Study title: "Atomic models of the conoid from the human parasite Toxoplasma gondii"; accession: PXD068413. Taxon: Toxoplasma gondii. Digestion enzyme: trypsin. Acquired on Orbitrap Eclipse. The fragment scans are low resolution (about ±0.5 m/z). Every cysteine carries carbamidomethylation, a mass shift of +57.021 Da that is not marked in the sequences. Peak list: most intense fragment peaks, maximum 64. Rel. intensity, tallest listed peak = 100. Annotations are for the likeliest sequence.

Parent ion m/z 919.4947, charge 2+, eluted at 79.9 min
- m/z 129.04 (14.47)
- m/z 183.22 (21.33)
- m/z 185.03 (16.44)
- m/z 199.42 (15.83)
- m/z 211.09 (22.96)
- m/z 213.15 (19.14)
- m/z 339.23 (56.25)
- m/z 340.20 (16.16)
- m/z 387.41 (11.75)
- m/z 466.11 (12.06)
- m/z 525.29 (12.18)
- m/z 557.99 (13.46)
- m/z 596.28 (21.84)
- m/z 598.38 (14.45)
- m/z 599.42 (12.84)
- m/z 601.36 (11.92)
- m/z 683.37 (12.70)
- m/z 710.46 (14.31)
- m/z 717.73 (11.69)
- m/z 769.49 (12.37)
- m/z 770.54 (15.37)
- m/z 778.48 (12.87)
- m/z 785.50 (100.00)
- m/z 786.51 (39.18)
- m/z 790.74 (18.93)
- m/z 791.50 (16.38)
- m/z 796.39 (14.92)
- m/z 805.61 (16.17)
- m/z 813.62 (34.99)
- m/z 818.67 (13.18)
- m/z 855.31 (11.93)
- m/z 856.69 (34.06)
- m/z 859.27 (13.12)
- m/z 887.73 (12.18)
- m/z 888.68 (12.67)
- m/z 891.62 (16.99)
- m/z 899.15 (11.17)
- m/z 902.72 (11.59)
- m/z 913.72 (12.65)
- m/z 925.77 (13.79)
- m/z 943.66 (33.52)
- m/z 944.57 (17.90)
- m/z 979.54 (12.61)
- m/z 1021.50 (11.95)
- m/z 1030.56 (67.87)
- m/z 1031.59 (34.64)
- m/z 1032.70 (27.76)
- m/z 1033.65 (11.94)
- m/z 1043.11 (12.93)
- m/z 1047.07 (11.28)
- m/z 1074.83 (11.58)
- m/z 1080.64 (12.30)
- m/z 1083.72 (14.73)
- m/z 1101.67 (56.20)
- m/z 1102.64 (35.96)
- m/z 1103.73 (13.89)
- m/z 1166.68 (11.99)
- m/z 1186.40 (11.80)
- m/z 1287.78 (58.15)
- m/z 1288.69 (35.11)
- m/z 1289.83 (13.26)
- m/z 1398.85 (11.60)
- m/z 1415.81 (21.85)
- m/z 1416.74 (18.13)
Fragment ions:
b2 213.15
y5 601.36
y7 785.50
y7 isotope 786.51
b7-H2O 790.74
y15++ 813.62
y8 856.69
y9 943.66
y9 isotope 944.57
y10 1030.56
y10 isotope 1031.59
y11-H2O 1083.72
y11 1101.67
y11 isotope 1102.64
y12 1287.78
y12 isotope 1288.69
y13-NH3 1398.85
y13 1415.81
y13 isotope 1416.74
Candidate peptides:
1. LVPLQWASSAPSPSELR (firm)
Chemical formula: C83H132N22O25; Intensity explained: 49%; Backbone bonds with an ion: 9 of 16; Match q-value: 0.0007; Source protein: Uncharacterized protein (TGME49_314265, S8G2Q6); Protein's organism: Toxoplasma gondii; Measured neutral mass: 1836.975 Da; Order taken from the database: L1-V2, P3-L4, P11-S12, P13-R17